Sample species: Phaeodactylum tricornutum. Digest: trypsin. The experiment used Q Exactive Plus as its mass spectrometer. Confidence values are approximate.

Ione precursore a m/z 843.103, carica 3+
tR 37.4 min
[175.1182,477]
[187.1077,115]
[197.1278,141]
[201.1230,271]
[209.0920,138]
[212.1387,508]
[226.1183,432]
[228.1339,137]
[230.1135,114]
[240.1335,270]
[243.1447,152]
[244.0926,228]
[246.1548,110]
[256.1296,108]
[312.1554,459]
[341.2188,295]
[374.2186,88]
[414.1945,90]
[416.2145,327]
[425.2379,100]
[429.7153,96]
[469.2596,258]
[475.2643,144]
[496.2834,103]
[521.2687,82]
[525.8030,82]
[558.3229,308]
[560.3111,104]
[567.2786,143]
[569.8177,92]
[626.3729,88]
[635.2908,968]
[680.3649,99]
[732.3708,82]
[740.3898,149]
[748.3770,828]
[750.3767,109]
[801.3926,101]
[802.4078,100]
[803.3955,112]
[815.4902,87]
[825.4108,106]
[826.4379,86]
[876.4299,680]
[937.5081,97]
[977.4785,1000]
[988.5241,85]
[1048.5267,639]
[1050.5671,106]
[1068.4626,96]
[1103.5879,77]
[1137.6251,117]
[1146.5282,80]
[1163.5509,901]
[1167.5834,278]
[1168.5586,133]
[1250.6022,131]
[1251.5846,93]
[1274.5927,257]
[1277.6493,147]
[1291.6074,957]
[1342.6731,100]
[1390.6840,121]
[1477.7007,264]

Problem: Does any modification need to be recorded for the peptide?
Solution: Affirmative: carbamidomethylation on C19.

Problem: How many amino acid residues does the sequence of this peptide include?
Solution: It has 23 residues.

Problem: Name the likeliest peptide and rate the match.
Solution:
1. NKKPGTPVDISVQDATQLC[Carbamidomethyl]TQAR, 0.99

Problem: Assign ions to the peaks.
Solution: y1 (175.1182); y2 (246.1548); y3 (374.2186); y4 (475.2643); y5 (635.2908); y6 (748.3770); y7 (876.4299); y8 (977.4785); y9 (1048.5267); y10 (1163.5509); y11 (1291.6074); y12 (1390.6840); y13 (1477.7007); b2 (243.1447); b6 (626.3729); b9 (937.5081); b9++ (469.2596); b10++ (525.8030); b11 (1137.6251); b14++ (740.3898); b16++ (826.4379); y7-H2O++ (429.7153); y10-NH3 (1146.5282); y11-NH3 (1274.5927); b2-NH3 (226.1183); b11-H2O++ (560.3111); b22-NH3++ (1168.5586); SV internal (187.1077); PV internal (197.1278); IS internal (201.1230); VQ internal (228.1339); TQ internal (230.1135); QD internal (244.0926); PGT internal (256.1296); PVD internal (312.1554); PVDI internal (425.2379); PGTPVD internal (567.2786)

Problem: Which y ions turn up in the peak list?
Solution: y1, y2, y3, y4, y5, y6, y7, y8, y9, y10, y11, y12 and y13.

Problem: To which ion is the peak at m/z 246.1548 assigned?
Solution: m/z: 246.1548 | Ion: y2 | Description: the last 2 residues (AR), charge 1+